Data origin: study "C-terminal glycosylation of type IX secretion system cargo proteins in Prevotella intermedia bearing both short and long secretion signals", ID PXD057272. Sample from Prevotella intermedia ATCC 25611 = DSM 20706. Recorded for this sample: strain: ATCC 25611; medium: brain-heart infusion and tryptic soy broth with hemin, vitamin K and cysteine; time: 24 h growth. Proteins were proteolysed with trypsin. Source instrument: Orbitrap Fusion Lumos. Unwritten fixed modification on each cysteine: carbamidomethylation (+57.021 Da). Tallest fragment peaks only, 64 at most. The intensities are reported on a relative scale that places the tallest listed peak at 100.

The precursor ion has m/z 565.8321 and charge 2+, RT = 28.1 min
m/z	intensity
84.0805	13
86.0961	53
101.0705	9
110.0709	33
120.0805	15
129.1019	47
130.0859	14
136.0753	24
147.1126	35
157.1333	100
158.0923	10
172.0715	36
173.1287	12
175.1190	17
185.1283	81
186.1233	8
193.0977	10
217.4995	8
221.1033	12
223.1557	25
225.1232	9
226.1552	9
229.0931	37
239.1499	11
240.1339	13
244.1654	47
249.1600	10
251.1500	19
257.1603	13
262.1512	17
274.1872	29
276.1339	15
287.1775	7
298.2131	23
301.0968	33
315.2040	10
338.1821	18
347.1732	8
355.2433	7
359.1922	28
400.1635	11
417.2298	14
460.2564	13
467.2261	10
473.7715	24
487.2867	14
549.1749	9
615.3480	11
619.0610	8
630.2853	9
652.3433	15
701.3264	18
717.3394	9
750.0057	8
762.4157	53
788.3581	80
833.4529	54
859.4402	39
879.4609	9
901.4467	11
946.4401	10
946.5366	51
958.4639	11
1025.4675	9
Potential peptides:
  AILAFQKPDK [probable]
PTMs: none; Chemical formula: C53H87N13O14; Calculated mass: 1129.6495 Da; Error: +0.1 ppm; Share of listed intensity explained: 46%; Taxon: Prevotella intermedia; Order not shown by the fragments: A1-I2, P8-D9
Annotation: Imm-K-NH3 (84.0805) | Imm-L/I (86.0961) | Imm-Q (101.0705) | Imm-F (120.0805) | y1-H2O (129.1019) | y1-NH3 (130.0859) | y1 (147.1126) | a2 (157.1333) | b2 (185.1283) | b3 (298.2131) | internal AFQ (347.1732) | y3 (359.1922) | y7^2+ (417.2298) | internal LAFQ (460.2564) | y8^2+ (473.7715) | y4 (487.2867) | y5 (615.3480) | y6 (762.4157) | y7 (833.4529) | y8 (946.5366)
Likely co-fragmented peptide: NGGISAYEYR/2 at m/z 565.27, with b2 (172.0715) | y1 (175.1190) | b3 (229.0931) | y2 (338.1821) | y3 (467.2261) | y4 (630.2853) | y5 (701.3264) | y6 (788.3581) | y7 (901.4467) | y8 (958.4639)